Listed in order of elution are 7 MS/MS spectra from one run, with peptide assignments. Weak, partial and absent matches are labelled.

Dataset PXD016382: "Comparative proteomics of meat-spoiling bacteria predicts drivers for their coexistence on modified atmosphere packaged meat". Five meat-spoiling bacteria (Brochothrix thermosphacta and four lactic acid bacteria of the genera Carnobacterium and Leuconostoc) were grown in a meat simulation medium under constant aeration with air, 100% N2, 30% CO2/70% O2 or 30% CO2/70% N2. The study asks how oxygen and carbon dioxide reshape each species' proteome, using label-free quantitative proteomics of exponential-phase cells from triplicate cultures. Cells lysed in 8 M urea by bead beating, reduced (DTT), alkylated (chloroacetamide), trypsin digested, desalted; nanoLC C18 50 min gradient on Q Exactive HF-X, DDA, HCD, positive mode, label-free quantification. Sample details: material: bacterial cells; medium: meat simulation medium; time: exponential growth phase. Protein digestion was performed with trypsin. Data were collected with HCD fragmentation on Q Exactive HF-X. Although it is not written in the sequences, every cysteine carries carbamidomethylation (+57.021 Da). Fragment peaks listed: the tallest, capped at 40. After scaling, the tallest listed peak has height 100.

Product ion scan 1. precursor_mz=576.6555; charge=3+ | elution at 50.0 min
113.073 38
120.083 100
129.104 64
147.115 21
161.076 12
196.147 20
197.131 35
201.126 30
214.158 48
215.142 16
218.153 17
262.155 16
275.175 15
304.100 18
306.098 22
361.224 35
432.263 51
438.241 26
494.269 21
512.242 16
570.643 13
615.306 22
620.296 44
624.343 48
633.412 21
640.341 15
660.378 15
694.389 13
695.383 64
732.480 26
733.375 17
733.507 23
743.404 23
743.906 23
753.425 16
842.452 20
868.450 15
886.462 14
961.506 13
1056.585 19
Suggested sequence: QLPDKAIDLIDESAAK via the M+1 peak (0.90)
Annotated peaks:
113.073 38 n/a
120.083 100 n/a
129.104 64 y(1)-H2O
147.115 21 y(1)
161.076 12 n/a
196.147 20 n/a
197.131 35 n/a
201.126 30 y(2)-NH3
214.158 48 a(2)
215.142 16 n/a
218.153 17 y(2)
262.155 16 n/a
275.175 15 n/a
304.100 18 n/a
306.098 22 n/a
361.224 35 n/a
432.263 51 n/a
438.241 26 n/a
494.269 21 n/a
512.242 16 n/a
570.643 13 precursor-NH3³⁺
615.306 22 n/a
620.296 44 y(6)
624.343 48 n/a
633.412 21 n/a
640.341 15 n/a
660.378 15 n/a
694.389 13 n/a
695.383 64 n/a
732.480 26 n/a
733.375 17 y(7)
733.507 23 n/a
743.404 23 y(14)²⁺
743.906 23 y(14)²⁺ 13C
753.425 16 n/a
842.452 20 n/a
868.450 15 n/a
886.462 14 n/a
961.506 13 y(9)
1056.585 19 n/a

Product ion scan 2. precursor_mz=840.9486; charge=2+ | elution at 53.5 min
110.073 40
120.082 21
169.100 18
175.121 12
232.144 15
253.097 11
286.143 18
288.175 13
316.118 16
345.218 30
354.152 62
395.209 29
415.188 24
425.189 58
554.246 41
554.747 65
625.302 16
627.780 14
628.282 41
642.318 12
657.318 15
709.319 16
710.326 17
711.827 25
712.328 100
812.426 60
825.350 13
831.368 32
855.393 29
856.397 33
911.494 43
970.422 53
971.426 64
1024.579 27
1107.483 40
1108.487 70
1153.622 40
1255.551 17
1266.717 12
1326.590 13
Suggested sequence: VGEEIEIVGIN(-17.03)EAPTK (0.70)
Annotated peaks:
110.073 40 n/a
120.082 21 n/a
169.100 18 n/a
175.121 12 n/a
232.144 15 n/a
253.097 11 n/a
286.143 18 b(3)
288.175 13 n/a
316.118 16 internal-GEE
345.218 30 y(3)
354.152 62 n/a
395.209 29 n/a
415.188 24 b(4)
425.189 58 n/a
554.246 41 n/a
554.747 65 n/a
625.302 16 n/a
627.780 14 n/a
628.282 41 n/a
642.318 12 y(6)
657.318 15 b(6)
709.319 16 n/a
710.326 17 n/a
711.827 25 n/a
712.328 100 n/a
812.426 60 y(8)
825.350 13 n/a
831.368 32 n/a
855.393 29 n/a
856.397 33 n/a
911.494 43 y(9)
970.422 53 n/a
971.426 64 n/a
1024.579 27 y(10)
1107.483 40 n/a
1108.487 70 n/a
1153.622 40 y(11)
1255.551 17 n/a
1266.717 12 y(12)
1326.590 13 n/a

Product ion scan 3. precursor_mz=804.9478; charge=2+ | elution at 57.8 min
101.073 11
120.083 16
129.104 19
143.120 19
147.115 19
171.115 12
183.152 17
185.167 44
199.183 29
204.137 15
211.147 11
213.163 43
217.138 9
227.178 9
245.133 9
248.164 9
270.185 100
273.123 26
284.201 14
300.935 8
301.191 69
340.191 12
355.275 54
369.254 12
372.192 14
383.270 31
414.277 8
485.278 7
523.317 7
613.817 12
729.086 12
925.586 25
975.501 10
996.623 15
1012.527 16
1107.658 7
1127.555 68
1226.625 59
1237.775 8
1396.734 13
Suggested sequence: VLGIVN(+0.98)GTTNFMLTK (0.99)
Precursor mass error: +13.5 ppm
Annotated peaks:
101.073 11 n/a
120.083 16 immonium F
129.104 19 y(1)-H2O
143.120 19 internal-LG-CO
147.115 19 y(1)
171.115 12 internal-LG
183.152 17 n/a
185.167 44 a(2)
199.183 29 n/a
204.137 15 n/a
211.147 11 n/a
213.163 43 b(2)
217.138 9 internal-ML-CO
227.178 9 n/a
245.133 9 internal-ML
248.164 9 y(2)
270.185 100 b(3)
273.123 26 n/a
284.201 14 internal-LGI
300.935 8 n/a
301.191 69 n/a
340.191 12 n/a
355.275 54 a(4)
369.254 12 n/a
372.192 14 n/a
383.270 31 b(4)
414.277 8 n/a
485.278 7 n/a
523.317 7 n/a
613.817 12 y(11)²⁺
729.086 12 n/a
925.586 25 n/a
975.501 10 n/a
996.623 15 n/a
1012.527 16 y(9)
1107.658 7 n/a
1127.555 68 y(10)
1226.625 59 y(11)
1237.775 8 n/a
1396.734 13 y(13)

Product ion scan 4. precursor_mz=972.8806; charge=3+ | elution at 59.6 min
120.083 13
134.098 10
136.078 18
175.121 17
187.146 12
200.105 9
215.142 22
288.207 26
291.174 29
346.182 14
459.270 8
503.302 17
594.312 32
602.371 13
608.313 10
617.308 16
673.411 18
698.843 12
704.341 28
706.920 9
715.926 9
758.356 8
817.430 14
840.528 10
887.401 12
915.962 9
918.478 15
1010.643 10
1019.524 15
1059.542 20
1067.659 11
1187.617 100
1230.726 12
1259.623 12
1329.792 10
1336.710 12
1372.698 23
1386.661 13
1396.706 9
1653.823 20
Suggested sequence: KLATIVDVGLGYVTLGQPATTLSGGEAQR via the M+1 peak (0.99)
Annotated peaks:
120.083 13 n/a
134.098 10 n/a
136.078 18 immonium Y
175.121 17 y(1)
187.146 12 internal-TI-CO
200.105 9 internal-AQ
215.142 22 internal-TI
288.207 26 n/a
291.174 29 n/a
346.182 14 n/a
459.270 8 n/a
503.302 17 n/a
594.312 32 y(12)²⁺
602.371 13 n/a
608.313 10 n/a
617.308 16 y(6)
673.411 18 n/a
698.843 12 n/a
704.341 28 y(7)
706.920 9 b(14)-H2O²⁺
715.926 9 b(14)²⁺
758.356 8 n/a
817.430 14 y(8)
840.528 10 b(8)
887.401 12 n/a
915.962 9 n/a
918.478 15 y(9)
1010.643 10 b(10)
1019.524 15 y(10)
1059.542 20 n/a
1067.659 11 b(11)
1187.617 100 y(12)
1230.726 12 b(12)
1259.623 12 n/a
1329.792 10 b(13)
1336.710 12 n/a
1372.698 23 y(14)
1386.661 13 n/a
1396.706 9 n/a
1653.823 20 n/a

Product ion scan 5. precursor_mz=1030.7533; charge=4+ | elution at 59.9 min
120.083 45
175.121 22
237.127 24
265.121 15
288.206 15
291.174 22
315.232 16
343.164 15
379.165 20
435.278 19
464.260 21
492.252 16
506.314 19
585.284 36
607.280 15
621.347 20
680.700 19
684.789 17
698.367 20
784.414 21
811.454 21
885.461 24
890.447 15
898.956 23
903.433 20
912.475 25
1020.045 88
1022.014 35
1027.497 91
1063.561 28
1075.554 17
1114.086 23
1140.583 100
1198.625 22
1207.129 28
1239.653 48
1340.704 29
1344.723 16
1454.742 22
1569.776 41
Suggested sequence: ISAQNCYFEESGAFTGETSPAALNDLGVDYVIIGHSER via the M+2 peak (0.55)
Annotated peaks:
120.083 45 immonium F
175.121 22 y(1)
237.127 24 n/a
265.121 15 n/a
288.206 15 n/a
291.174 22 n/a
315.232 16 n/a
343.164 15 internal-LND
379.165 20 n/a
435.278 19 n/a
464.260 21 n/a
492.252 16 n/a
506.314 19 n/a
585.284 36 y(5)
607.280 15 n/a
621.347 20 n/a
680.700 19 n/a
684.789 17 n/a
698.367 20 y(6)
784.414 21 n/a
811.454 21 y(7)
885.461 24 n/a
890.447 15 n/a
898.956 23 n/a
903.433 20 n/a
912.475 25 n/a
1020.045 88 y(19)²⁺
1022.014 35 n/a
1027.497 91 n/a
1063.561 28 y(20)²⁺
1075.554 17 n/a
1114.086 23 y(21)²⁺
1140.583 100 n/a
1198.625 22 n/a
1207.129 28 y(23)²⁺
1239.653 48 n/a
1340.704 29 n/a
1344.723 16 n/a
1454.742 22 n/a
1569.776 41 n/a

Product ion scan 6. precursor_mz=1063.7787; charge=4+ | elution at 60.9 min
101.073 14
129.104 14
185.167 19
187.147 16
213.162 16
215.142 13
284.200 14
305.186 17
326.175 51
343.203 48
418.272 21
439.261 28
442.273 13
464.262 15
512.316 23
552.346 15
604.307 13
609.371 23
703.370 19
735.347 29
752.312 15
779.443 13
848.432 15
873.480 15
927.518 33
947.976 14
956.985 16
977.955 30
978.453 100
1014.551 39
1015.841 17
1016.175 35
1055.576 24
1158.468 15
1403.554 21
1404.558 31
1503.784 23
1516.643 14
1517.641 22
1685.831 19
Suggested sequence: VIEDFMIQGGDPDGTGM(+15.99)GGESIWGKPFGVEISPELYHIR via the M+2 peak (0.40); or VIEDFMIQGGDPDGTGMGGESIW(+15.99)GKPFGVEISPELYHIR via the M+2 peak (0.15)
Annotated peaks for the leading candidate:
101.073 14 immonium Q
129.104 14 n/a
185.167 19 a(2)
187.147 16 n/a
213.162 16 b(2)
215.142 13 n/a
284.200 14 n/a
305.186 17 n/a
326.175 51 n/a
343.203 48 n/a
418.272 21 n/a
439.261 28 n/a
442.273 13 n/a
464.262 15 y(7)²⁺
512.316 23 n/a
552.346 15 n/a
604.307 13 b(5)
609.371 23 n/a
703.370 19 n/a
735.347 29 b(6)
752.312 15 n/a
779.443 13 n/a
848.432 15 b(7)
873.480 15 n/a
927.518 33 y(7)
947.976 14 n/a
956.985 16 n/a
977.955 30 n/a
978.453 100 n/a
1014.551 39 y(8)
1015.841 17 y(28)³⁺
1016.175 35 y(28)³⁺ 13C
1055.576 24 n/a
1158.468 15 n/a
1403.554 21 n/a
1404.558 31 n/a
1503.784 23 n/a
1516.643 14 n/a
1517.641 22 n/a
1685.831 19 n/a

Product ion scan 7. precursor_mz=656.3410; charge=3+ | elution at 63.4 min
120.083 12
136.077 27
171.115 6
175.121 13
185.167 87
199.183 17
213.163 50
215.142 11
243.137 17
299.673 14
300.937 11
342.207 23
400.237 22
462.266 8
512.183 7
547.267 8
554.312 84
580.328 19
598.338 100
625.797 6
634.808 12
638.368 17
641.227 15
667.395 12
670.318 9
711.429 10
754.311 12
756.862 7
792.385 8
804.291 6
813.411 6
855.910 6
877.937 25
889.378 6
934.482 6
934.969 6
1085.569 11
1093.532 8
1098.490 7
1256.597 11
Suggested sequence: VLELMAAVDEYIPTPQR, carrying a sodium ion in place of a proton (+21.982 Da) at an undetermined site (0.90)
Annotated peaks:
120.083 12 n/a
136.077 27 immonium Y
171.115 6 internal-AV
175.121 13 y(1)
185.167 87 a(2)
199.183 17 n/a
213.163 50 b(2)
215.142 11 internal-LE-CO
243.137 17 internal-LE
299.673 14 y(5)²⁺
300.937 11 n/a
342.207 23 b(3)
400.237 22 y(3)
462.266 8 n/a
512.183 7 n/a
547.267 8 n/a
554.312 84 n/a
580.328 19 y(5)-H2O
598.338 100 y(5)
625.797 6 n/a
634.808 12 n/a
638.368 17 n/a
641.227 15 n/a
667.395 12 n/a
670.318 9 n/a
711.429 10 y(6)
754.311 12 n/a
756.862 7 y(13)²⁺
792.385 8 n/a
804.291 6 n/a
813.411 6 y(14)²⁺
855.910 6 n/a
877.937 25 y(15)²⁺
889.378 6 n/a
934.482 6 y(16)²⁺
934.969 6 n/a
1085.569 11 n/a
1093.532 8 b(10)
1098.490 7 n/a
1256.597 11 b(11)